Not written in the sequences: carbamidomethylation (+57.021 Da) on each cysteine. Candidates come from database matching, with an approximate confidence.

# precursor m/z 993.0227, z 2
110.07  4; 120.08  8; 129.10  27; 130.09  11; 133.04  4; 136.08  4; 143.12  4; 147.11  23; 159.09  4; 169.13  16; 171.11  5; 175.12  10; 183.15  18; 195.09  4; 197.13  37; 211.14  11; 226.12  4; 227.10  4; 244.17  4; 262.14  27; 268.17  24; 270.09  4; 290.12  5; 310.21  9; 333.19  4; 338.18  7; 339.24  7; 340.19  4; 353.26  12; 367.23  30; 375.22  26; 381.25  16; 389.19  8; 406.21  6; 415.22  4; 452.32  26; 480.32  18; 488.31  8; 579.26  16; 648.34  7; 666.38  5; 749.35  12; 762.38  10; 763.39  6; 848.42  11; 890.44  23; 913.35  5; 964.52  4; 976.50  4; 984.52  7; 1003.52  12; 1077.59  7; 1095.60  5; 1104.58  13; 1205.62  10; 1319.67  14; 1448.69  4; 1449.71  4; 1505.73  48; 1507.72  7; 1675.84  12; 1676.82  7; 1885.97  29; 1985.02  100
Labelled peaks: 147.11 [y1]; 262.14 [y2]; 375.22 [y3]; 488.31 [y4]; 648.34 [y5]; 762.38 [y6]; 890.44 [y7]; 1003.52 [y8]; 1104.58 [y9]; 1205.62 [y10]; 1319.67 [y11]; 1448.69 [y12]; 1505.73 [y13]; 1675.84 [y15]; 1885.97 [y17]; 197.13 [b2]; 310.21 [b3]; 367.23 [b4]; 480.32 [b5]; 666.38 [b7]; 1095.60 [b11]; 129.10 [y1-H2O]; 130.09 [y1-NH3]; 763.39 [b8-NH3]; 964.52 [b10-H2O]; 1077.59 [b11-H2O]; 169.13 [a2]; 339.24 [a4]; 452.32 [a5]; 984.52 [precursor-NH3++]; 143.12 [int. IG-CO]; 171.11 [int. IG]; 183.15 [int. PI-CO]; 211.14 [int. PI]; 268.17 [int. PIG]; 381.25 [int. PIGI]; 133.04 [imm. C(cam)]
Matches:
* VPIGIGENTTIQNCIIDK | 99%
Modifications: only the fixed ones | Chemical formula: C85H145N23O29S | Precursor error: +0.5 ppm | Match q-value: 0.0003 | Source protein: Glucose-1-phosphate adenylyltransferase (LOC100839765, I1GNL6) | Residues: 440-457 | Species: Brachypodium distachyon | Observed mass: 1984.031 Da | Order not shown by the fragments: none

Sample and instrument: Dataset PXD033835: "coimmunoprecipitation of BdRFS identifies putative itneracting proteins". organism=Brachypodium distachyon. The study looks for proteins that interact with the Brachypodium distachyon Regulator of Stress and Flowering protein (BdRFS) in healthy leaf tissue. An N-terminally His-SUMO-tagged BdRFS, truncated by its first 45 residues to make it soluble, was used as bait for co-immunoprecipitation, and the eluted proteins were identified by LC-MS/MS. Co-IP eluates run briefly on 12.5% SDS-PAGE, excised as single band, reduced, alkylated, in-gel trypsin digested; nanoLC on C18 PepMap 25 cm, 30 min gradient; Q Exactive HF-X top-15 DDA with HCD. Experimental condition: material: leaf; health: healthy; extract: co-immunoprecipitation eluate, in-gel trypsin digest. Protease used: trypsin. Note that fragments of known charge are reported as if singly charged.